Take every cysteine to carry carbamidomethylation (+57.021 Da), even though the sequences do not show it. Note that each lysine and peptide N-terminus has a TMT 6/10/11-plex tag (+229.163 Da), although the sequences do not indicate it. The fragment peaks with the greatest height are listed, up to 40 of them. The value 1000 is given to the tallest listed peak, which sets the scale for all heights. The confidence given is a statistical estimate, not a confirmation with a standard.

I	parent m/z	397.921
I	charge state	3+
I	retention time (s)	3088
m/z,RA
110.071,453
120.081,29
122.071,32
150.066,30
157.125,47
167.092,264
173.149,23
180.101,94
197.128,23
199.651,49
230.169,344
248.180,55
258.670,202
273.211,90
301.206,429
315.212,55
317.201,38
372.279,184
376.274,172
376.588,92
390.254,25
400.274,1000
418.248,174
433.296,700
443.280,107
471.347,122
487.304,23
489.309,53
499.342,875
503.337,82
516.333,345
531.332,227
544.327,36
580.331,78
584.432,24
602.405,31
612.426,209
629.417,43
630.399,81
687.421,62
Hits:
1. AVVLM[Oxidation]GK, probability 99%
Modified residues: oxidation on M5
Chemical formula: C48[13C]8H100N10[15N]2O13S
Calculated mass: 1190.7463 Da
Intensity explained: 67%
Bonds covered: 6 of 6
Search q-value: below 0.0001
Source protein: Large ribosomal subunit protein uL10 (Rplp0, P14869)
Organism: Mus musculus
Residues whose order the peaks leave open: none
Fragment matches: y1 376.274, y2 433.296, y3 580.331, b1 301.206, b2 400.274, b3 499.342, b4 612.426, y3-CH4SO 516.333, y4-CH4SO 629.417, a1 273.211, a2 372.279, a3 471.347, a4 584.432, p-CH4SO(3+) 376.588, cleaved tag 230.169

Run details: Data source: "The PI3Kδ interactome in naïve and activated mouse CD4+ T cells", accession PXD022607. Sample species: Mus musculus. Experimental condition: material: CD4+ T cell blasts; extract: streptavidin affinity purification; mixed: p110δ-AviTag vs control pull-down, unstimulated vs TCR-stimulated. Proteins were proteolysed with trypsin. The instrument in this experiment was Q Exactive Plus; ions were fragmented by HCD.